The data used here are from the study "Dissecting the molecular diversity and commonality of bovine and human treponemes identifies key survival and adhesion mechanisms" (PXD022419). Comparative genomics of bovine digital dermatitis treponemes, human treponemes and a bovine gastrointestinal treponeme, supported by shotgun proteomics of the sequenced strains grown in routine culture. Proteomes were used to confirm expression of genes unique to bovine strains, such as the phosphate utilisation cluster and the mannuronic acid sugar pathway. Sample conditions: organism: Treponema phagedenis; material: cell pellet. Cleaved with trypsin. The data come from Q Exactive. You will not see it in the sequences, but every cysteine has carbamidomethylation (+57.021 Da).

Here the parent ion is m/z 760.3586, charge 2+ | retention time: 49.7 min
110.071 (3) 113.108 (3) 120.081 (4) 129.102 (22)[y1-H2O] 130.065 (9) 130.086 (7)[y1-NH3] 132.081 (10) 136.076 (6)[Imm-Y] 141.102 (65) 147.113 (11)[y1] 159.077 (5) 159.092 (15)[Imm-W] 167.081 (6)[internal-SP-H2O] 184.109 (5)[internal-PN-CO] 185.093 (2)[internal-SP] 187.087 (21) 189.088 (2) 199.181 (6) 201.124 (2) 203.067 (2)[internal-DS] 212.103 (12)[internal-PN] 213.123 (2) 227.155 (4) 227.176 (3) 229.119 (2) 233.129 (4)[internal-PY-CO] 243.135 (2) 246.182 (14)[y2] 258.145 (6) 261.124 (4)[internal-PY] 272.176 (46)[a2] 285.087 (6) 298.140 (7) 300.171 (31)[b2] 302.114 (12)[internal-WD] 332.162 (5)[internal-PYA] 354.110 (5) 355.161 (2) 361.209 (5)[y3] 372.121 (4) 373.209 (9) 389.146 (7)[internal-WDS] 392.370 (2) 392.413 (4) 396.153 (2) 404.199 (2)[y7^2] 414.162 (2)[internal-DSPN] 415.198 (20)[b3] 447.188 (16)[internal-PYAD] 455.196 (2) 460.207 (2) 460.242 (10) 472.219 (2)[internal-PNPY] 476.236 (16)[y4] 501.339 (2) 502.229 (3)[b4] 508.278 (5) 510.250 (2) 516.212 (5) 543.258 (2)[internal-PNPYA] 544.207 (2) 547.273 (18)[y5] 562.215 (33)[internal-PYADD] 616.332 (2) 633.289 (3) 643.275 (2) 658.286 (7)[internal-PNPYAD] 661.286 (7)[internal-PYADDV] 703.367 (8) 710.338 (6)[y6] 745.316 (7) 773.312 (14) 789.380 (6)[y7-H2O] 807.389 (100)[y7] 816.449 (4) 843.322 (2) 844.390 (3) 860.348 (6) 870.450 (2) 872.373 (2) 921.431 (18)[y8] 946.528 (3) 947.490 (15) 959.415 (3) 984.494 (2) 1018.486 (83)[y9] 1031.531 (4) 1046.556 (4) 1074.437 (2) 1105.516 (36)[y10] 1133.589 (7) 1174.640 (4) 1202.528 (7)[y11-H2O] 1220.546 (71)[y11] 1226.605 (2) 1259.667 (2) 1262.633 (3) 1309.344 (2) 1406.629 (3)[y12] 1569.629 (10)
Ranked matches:
#1 LWDSPNPYADDVK (99%)
PTMs: none
Mass error: +2.3 ppm
Intensity explained: 66%
Bonds covered: 12 of 12
Order not fixed by the main ion series: none
Probably mixed in: SAVESVMLSGVSPEK, 2+, precursor 760.39. Ions: b2 159.077, b3 258.145, y3 373.209, y4 460.242, y6 616.332, y7 703.367, y8 816.449, y9 947.490, y10 1046.556, y11 1133.589, y12 1262.633